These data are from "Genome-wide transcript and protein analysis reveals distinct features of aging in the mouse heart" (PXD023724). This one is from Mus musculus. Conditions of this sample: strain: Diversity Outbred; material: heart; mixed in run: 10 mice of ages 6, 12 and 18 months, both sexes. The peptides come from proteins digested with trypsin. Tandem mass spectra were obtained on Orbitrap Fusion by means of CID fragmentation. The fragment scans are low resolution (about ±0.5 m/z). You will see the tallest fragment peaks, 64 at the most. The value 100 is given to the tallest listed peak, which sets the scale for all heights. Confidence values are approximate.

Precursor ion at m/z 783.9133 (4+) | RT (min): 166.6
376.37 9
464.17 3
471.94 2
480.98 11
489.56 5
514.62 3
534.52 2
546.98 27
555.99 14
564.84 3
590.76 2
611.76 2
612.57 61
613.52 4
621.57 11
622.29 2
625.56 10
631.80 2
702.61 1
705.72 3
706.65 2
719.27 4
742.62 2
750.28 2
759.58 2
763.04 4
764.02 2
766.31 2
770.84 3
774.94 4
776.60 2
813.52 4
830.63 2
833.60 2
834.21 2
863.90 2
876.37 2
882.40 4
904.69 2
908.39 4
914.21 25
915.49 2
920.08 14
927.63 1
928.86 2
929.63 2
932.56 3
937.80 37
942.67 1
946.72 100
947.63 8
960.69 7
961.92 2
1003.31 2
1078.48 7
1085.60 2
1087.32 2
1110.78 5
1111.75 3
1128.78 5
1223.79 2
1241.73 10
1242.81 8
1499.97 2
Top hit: (tmt)-YSFWLTTIPEQNFQSTPSADTLK(tmt)
Confidence in the match: secure
Modifications: a TMT 6/10/11-plex tag on the N-terminus and a TMT 6/10/11-plex tag on K23 | Chemical formula: C139[13C]8H220N30[15N]2O43 | Calculated monoisotopic mass: 3131.6221 Da | Cleavages seen: 7 of 22 | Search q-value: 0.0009 | Protein: Collagen alpha-2(IV) chain (Col4a2, P08122) | Location: 1667-1689 | Organism: Mus musculus | Neutral mass: 3131.624 Da | Residues whose order the peaks leave open: Y1-W4, L5-T7, P9-T16, P17-A19, D20-T21
Explained peaks:
376.37 9 y1
464.17 3 ?
471.94 2 ?
480.98 11 y7 2+
489.56 5 y2
514.62 3 ?
534.52 2 ?
546.98 27 ?
555.99 14 ?
564.84 3 ?
590.76 2 ?
611.76 2 ?
612.57 61 b8-H2O 2+
613.52 4 ?
621.57 11 b8 2+
622.29 2 ?
625.56 10 ?
631.80 2 ?
702.61 1 ?
705.72 3 y4
706.65 2 y4 isotope
719.27 4 ?
742.62 2 ?
750.28 2 ?
759.58 2 y5-NH3
763.04 4 ?
764.02 2 ?
766.31 2 ?
770.84 3 ?
774.94 4 ?
776.60 2 ?
813.52 4 b4
830.63 2 ?
833.60 2 ?
834.21 2 ?
863.90 2 ?
876.37 2 ?
882.40 4 ?
904.69 2 ?
908.39 4 ?
914.21 25 ?
915.49 2 ?
920.08 14 b13-H2O 2+
927.63 1 ?
928.86 2 ?
929.63 2 ?
932.56 3 ?
937.80 37 y15-H2O 2+
942.67 1 ?
946.72 100 y15 2+
947.63 8 ?
960.69 7 y7
961.92 2 ?
1003.31 2 y16 2+
1078.48 7 ?
1085.60 2 ?
1087.32 2 ?
1110.78 5 b7-H2O
1111.75 3 b7-H2O isotope
1128.78 5 b7
1223.79 2 b8-H2O
1241.73 10 b8
1242.81 8 b8 isotope
1499.97 2 ?